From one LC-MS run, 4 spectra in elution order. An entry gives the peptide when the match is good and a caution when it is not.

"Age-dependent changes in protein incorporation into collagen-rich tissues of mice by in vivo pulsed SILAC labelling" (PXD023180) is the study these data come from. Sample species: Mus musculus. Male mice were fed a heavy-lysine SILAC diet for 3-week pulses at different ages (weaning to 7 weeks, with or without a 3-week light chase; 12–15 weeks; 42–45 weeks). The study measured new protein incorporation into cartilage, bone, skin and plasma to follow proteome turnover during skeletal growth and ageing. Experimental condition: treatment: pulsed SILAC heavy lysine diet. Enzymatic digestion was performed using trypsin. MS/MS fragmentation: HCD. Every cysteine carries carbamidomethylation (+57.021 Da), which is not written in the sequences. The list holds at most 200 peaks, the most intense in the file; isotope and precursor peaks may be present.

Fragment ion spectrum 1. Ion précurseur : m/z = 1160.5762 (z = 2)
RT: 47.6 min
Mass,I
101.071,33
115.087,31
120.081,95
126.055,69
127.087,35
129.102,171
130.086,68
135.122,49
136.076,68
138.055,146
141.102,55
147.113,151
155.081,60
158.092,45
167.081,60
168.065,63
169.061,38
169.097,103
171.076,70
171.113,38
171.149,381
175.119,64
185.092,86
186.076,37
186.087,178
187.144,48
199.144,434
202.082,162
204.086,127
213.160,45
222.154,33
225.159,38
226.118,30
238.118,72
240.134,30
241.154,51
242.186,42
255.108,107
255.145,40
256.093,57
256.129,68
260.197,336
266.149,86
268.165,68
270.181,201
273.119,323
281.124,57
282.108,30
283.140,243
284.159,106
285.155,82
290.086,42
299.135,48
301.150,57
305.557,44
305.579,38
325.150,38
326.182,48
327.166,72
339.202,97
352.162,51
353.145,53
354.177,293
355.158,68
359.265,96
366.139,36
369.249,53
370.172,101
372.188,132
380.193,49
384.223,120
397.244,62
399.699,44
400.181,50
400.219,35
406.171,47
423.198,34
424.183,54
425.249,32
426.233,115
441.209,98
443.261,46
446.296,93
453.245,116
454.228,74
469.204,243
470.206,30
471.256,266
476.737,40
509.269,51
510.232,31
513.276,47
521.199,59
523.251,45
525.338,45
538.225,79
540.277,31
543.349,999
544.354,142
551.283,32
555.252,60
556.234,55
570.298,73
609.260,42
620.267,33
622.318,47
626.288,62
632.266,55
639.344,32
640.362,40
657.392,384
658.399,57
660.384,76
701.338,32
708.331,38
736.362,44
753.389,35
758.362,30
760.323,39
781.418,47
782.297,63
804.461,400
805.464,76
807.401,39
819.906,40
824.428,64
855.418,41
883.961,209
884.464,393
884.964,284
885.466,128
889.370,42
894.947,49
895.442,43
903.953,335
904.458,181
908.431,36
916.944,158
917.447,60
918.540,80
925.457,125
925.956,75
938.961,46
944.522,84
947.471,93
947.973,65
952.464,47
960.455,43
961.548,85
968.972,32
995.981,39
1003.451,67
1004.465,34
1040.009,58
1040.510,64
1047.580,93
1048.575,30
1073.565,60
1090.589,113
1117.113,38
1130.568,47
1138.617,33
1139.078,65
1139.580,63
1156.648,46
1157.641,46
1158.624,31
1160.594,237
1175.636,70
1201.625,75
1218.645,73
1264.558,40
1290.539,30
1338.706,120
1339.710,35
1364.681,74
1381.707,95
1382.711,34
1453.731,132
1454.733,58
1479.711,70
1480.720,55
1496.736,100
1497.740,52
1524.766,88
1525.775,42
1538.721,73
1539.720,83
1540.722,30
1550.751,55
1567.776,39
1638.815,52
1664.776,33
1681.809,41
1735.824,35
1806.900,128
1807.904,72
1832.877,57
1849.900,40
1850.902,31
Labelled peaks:
imm Q: 101.071
imm F: 120.081
y1-H2O: 129.102
y1-NH3: 130.086
imm Y: 136.076
internal PA-CO: 141.102
y1: 147.113
internal AN-CO: 158.092
internal SP-H2O: 167.081
internal PA: 169.097
internal VA: 171.113
a2: 171.149
internal SP: 185.092
internal AN: 186.087
b2: 199.144
internal NS: 202.082
internal VL: 213.160
internal SPA-H2O: 238.118
a3: 242.186
internal ANS-H2O: 255.108
internal SPA: 256.129
y2: 260.197
internal PSV-H2O: 266.149
b3: 270.181
internal ANS: 273.119
internal NSP-H2O: 281.124
internal PAN: 283.140
internal PSV: 284.159
internal VAN: 285.155
internal NSP: 299.135
internal PANA: 354.177
y3: 359.265
internal ANSP: 370.172
internal VANS: 372.188
b4: 384.223
internal PSVL: 397.244
a5: 443.261
y4: 446.296
b5-H2O: 453.245
b5-NH3: 454.228
internal PANAD: 469.204
internal PANAD iso1: 470.206
b5: 471.256
y5-H2O: 525.338
y5: 543.349
y5 iso1: 544.354
b6-NH3: 551.283
b7-NH3: 622.318
internal PANADY: 632.266
b7: 639.344
y6-NH3: 640.362
y6: 657.392
y6 iso1: 658.399
b8-NH3: 736.362
b8: 753.389
y7: 804.461
y7 iso1: 805.464
b9-NH3: 807.401
b9: 824.428
y16-NH3++: 916.944
y16-NH3++ iso1: 917.447
y16++: 925.457
y16++ iso1: 925.956
y8-NH3: 944.522
y17-NH3++: 960.455
y8: 961.548
y17++: 968.972
y9-NH3: 1073.565
y9: 1090.589
y10-NH3: 1201.625
y10: 1218.645
y11-NH3: 1364.681
y11: 1381.707
y11 iso1: 1382.711
y12-NH3: 1479.711
y12-NH3 iso1: 1480.720
y12: 1496.736
y12 iso1: 1497.740
y13-NH3: 1550.751
y13: 1567.776
y14-NH3: 1664.776
y14: 1681.809
y15-NH3: 1735.824
y16-NH3: 1832.877
y16: 1849.900
y16 iso1: 1850.902
Peptide: VVANSPANADYQER[+0.9840]FNPSVLK (prob. 90%)
Elemental formula: C102H158N28O34; Calculated mass: 2319.1495 Da; Bonds covered: 18 of 20; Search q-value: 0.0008; Precursor neutral mass: 2319.138 Da

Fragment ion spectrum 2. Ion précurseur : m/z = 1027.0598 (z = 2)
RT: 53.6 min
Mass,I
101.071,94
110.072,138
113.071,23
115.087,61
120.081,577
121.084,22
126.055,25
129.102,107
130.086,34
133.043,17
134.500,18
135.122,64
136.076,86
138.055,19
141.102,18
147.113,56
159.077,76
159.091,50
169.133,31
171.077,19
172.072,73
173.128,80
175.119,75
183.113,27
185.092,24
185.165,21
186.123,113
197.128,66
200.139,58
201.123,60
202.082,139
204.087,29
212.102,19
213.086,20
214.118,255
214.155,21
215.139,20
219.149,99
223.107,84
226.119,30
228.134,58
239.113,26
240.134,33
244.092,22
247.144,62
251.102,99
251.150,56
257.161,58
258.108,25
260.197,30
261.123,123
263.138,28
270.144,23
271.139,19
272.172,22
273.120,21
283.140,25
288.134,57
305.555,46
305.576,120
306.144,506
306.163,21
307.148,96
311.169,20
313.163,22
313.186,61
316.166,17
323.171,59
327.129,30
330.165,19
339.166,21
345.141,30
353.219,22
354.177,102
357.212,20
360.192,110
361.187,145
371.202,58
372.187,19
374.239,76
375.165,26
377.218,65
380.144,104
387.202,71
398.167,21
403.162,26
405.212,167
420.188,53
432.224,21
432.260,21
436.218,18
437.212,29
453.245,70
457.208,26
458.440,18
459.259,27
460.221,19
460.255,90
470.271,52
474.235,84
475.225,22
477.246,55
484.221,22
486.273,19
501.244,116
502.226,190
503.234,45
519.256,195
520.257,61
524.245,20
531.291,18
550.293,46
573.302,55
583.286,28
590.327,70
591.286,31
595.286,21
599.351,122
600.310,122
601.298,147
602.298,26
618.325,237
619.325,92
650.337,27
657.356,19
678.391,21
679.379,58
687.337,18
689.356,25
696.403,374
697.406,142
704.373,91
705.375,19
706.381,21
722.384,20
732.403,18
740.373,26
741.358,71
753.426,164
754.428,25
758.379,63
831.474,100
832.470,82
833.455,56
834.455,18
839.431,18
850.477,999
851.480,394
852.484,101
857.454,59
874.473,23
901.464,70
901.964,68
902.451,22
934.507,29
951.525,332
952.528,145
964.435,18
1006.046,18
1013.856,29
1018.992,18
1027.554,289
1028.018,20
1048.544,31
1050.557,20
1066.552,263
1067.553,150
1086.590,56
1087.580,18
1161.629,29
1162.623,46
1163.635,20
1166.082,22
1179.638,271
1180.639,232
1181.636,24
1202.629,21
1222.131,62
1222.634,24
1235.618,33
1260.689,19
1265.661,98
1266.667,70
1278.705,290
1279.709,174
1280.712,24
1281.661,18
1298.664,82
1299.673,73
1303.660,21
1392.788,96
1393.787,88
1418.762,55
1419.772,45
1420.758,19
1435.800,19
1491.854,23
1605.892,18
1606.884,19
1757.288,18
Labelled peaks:
imm Q: 101.071
imm F: 120.081
imm F iso1: 121.084
y1-H2O: 129.102
y1-NH3: 130.086
y1: 147.113
b2: 159.077
internal VN-CO: 186.123
internal NL-CO: 200.139
internal VN: 214.118
internal FV-CO: 219.149
internal PQ: 226.119
internal NL: 228.134
internal FV: 247.144
y2: 260.197
b3-H2O: 288.134
b3: 306.144
b3 iso1: 307.148
internal VNV: 313.186
internal PPQ: 323.171
internal LDT: 330.165
y3-NH3: 357.212
internal FVN: 361.187
y3: 374.239
a4: 377.218
b4-H2O: 387.202
b4: 405.212
internal AFVN: 432.224
internal PPQN: 437.212
internal PQNL: 453.245
internal FVNV: 460.255
internal PGPPQ: 477.246
b5-H2O: 501.244
b5-NH3: 502.226
b5-NH3 iso1: 503.234
b5: 519.256
b5 iso1: 520.257
y11++: 590.327
internal PGPPQN: 591.286
y5: 599.351
b6-H2O: 600.310
b6-NH3: 601.298
b6-NH3 iso1: 602.298
b6: 618.325
b6 iso1: 619.325
y6-NH3: 679.379
y6: 696.403
y6 iso1: 697.406
y7: 753.426
y7 iso1: 754.428
y8-NH3: 833.455
y8-NH3 iso1: 834.455
y8: 850.477
y8 iso1: 851.480
y8 iso2: 852.484
y9-NH3: 934.507
y9: 951.525
y9 iso1: 952.528
y10-H2O: 1048.544
y10: 1066.552
y10 iso1: 1067.553
y11-H2O: 1161.629
y11-H2O iso1: 1162.623
y11-H2O iso2: 1163.635
y11: 1179.638
y11 iso1: 1180.639
y11 iso2: 1181.636
y12-H2O: 1260.689
y12: 1278.705
y12 iso1: 1279.709
y12 iso2: 1280.712
Peptide: SAFVNVRVLDTPGPPQNLK as its M+1 isotope (prob. 80%) or SAFVN[+0.9840]VRVLDTPGPPQNLK (prob. 10%)
The extra dalton could be deamidation or an isotope peak.
Protein match: Titin (Ttn, A2ASS6); Precursor neutral mass: 2052.105 Da (M+1 peak)

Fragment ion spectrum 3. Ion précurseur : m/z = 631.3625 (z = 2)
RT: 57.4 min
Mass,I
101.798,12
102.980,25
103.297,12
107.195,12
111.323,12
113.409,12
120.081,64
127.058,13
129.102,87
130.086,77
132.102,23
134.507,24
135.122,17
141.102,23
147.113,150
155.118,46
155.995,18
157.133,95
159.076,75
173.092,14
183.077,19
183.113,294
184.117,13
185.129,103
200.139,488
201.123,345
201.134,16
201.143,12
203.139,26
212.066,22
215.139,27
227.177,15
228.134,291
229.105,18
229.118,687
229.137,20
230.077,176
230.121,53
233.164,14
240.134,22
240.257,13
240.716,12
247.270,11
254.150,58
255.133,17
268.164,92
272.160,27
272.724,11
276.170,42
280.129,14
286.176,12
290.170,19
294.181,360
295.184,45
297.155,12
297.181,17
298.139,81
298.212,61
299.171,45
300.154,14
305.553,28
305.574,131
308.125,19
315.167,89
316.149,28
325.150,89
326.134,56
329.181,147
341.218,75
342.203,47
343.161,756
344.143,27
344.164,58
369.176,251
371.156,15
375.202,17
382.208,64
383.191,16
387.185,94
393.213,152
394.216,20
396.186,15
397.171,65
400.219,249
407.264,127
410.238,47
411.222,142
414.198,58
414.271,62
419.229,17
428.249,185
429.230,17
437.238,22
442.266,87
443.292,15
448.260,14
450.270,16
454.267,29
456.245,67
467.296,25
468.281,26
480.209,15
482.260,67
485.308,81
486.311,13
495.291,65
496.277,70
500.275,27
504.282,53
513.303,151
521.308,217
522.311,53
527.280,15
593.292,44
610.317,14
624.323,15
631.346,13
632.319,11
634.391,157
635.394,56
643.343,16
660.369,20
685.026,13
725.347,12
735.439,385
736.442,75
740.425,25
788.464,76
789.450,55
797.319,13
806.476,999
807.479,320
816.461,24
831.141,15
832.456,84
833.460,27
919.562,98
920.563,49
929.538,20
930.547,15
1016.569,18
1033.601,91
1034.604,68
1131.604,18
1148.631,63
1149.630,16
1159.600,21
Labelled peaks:
imm F: 120.081
y1-H2O: 129.102
y1-NH3: 130.086
y1: 147.113
internal IA-CO: 157.133
internal AT: 173.092
internal IA: 185.129
internal NI-CO: 200.139
a2: 201.123
internal NI-CO iso1: 201.143
internal TL: 215.139
internal NI: 228.134
b2: 229.118
internal NI iso1: 229.137
internal DN: 230.077
b2 iso1: 230.121
internal IAT-H2O: 268.164
y2-H2O: 276.170
internal IAT: 286.176
y2: 294.181
y2 iso1: 295.184
internal NIA: 299.171
a3: 315.167
b3-H2O: 325.150
b3-NH3: 326.134
internal TLN: 329.181
internal LNI: 341.218
b3: 343.161
b3 iso1: 344.164
internal NIF: 375.202
internal NIAT: 400.219
y3: 407.264
internal DNIA: 414.198
a4: 428.249
internal TLNI: 442.266
b4: 456.245
y4-NH3: 504.282
y4: 521.308
y4 iso1: 522.311
b5: 527.280
b6-H2O: 610.317
y5: 634.391
y5 iso1: 635.394
y6: 735.439
y6 iso1: 736.442
y7-H2O: 788.464
y7-NH3: 789.450
y7: 806.476
y7 iso1: 807.479
y8: 919.562
y8 iso1: 920.563
y9-NH3: 1016.569
y9: 1033.601
y9 iso1: 1034.604
y10-NH3: 1131.604
y10: 1148.631
y10 iso1: 1149.630
Peptide: LDNIATLNIFK (prob. 99%)
Elemental formula: C58H96N14O17; Calculated mass: 1260.7078 Da; Bonds covered: 10 of 10; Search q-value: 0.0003; Protein match: Titin (Ttn, A2ASS6); Precursor neutral mass: 1260.710 Da

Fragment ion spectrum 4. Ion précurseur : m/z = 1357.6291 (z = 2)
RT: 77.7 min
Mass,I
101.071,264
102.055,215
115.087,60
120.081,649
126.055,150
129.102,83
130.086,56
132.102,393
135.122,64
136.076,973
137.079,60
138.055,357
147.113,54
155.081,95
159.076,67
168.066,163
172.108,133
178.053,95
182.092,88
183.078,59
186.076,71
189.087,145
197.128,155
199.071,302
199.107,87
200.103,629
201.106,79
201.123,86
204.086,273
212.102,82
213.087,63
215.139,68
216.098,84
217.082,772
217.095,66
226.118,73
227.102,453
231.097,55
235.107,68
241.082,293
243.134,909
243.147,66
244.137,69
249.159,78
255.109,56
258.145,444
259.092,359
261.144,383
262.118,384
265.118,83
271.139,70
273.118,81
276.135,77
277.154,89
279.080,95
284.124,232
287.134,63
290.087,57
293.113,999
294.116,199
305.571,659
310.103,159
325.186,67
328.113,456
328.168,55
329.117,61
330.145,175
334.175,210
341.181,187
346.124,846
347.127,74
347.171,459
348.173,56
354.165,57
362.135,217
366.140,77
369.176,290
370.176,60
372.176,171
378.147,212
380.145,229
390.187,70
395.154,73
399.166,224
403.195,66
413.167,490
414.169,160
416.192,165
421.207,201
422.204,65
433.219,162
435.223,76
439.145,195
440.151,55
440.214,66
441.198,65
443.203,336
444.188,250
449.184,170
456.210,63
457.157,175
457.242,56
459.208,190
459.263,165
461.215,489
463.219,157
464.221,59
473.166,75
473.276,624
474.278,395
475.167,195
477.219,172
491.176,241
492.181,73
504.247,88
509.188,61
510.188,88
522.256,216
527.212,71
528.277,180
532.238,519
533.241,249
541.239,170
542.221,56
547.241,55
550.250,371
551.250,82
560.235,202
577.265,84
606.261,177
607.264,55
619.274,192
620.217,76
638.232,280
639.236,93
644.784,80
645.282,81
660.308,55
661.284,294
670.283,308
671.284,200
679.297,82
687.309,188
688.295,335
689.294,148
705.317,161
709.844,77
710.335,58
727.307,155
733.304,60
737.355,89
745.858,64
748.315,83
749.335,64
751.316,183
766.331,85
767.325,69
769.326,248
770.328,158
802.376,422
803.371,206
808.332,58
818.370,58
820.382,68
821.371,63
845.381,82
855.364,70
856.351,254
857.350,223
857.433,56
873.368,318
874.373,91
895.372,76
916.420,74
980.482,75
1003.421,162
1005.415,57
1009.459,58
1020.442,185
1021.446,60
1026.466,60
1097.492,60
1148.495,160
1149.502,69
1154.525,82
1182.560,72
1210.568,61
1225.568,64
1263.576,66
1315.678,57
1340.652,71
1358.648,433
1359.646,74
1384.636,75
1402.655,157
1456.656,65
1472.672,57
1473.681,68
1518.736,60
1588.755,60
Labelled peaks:
a1: 101.071
imm E: 102.055
imm F: 120.081
y1: 132.102
imm Y: 136.076
imm Y iso1: 137.079
a2: 172.108
b2-H2O: 182.092
b2-NH3: 183.078
b2: 200.103
b2 iso1: 201.106
y2-H2O: 243.134
y2-H2O iso1: 244.137
internal SGL: 258.145
y2: 261.144
internal PEG: 284.124
internal ESE-H2O: 328.113
internal ESE-H2O iso1: 329.117
b3-NH3: 330.145
internal GLY: 334.175
internal ESE: 346.124
internal ESE iso1: 347.127
b3: 347.171
b3 iso1: 348.173
internal YES-H2O: 362.135
y3-H2O: 372.176
internal YES: 380.145
y3: 390.187
internal PEGE: 413.167
internal PEGE iso1: 414.169
internal SGLY: 421.207
a4: 433.219
b4-H2O: 443.203
b4-NH3: 444.188
y4-H2O: 459.208
b4: 461.215
internal GLYE: 463.219
internal GLYE iso1: 464.221
internal ESEE: 475.167
y4: 477.219
internal YESE: 509.188
b5-NH3: 541.239
internal PEGEF: 560.235
y5: 606.261
y5 iso1: 607.264
b6-NH3: 670.283
b6-NH3 iso1: 671.284
b6: 687.309
internal PEGEFQ: 688.295
internal PEGEFQ iso1: 689.294
b7-NH3: 727.307
y6-H2O: 751.316
y6: 769.326
y6 iso1: 770.328
a8: 845.381
b8-H2O: 855.364
b8-NH3: 856.351
b8-NH3 iso1: 857.350
b8: 873.368
b8 iso1: 874.373
b9-NH3: 1003.421
b9: 1020.442
b9 iso1: 1021.446
y9: 1026.466
b10: 1148.495
b10 iso1: 1149.502
b21-NH3++: 1154.525
Peptide: QAFNPEGEFQRLAAQ[+0.9840]SGLYESEEL (prob. 45%) or QAFNPEGEFQ[+0.9840]RLAAQSGLYESEEL (prob. 25%) or QAFNPEGEFQRLAAQSGLYESEEL as its M+1 isotope (prob. 20%)
The extra dalton could be deamidation or an isotope peak.
Protein match: Myotilin (Myot, Q9JIF9); Precursor neutral mass: 2713.244 Da